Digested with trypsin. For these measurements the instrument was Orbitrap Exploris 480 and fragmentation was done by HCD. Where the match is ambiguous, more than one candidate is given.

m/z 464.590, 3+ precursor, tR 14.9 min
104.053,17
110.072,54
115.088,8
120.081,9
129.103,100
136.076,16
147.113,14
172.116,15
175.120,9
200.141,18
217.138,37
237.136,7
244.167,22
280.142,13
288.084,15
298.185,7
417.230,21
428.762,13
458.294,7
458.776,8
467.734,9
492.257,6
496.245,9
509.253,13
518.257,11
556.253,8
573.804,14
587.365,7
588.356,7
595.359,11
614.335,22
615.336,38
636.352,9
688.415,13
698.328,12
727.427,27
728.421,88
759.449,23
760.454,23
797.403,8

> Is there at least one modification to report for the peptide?
Modifications to report: none.

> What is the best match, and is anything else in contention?
AAHVDGFVHTLPK 0.99

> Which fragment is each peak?
129.103  y1-H2O+
110.072  imm. H
244.167  y2+
417.230  y11+++
147.113  y1+
280.142  b3+
509.253  b10-H2O++
698.328  b7+
518.257  b10++
595.359  y5+
120.081  imm. F
467.734  b9++
115.088  a2+
797.403  b8+
298.185  y5++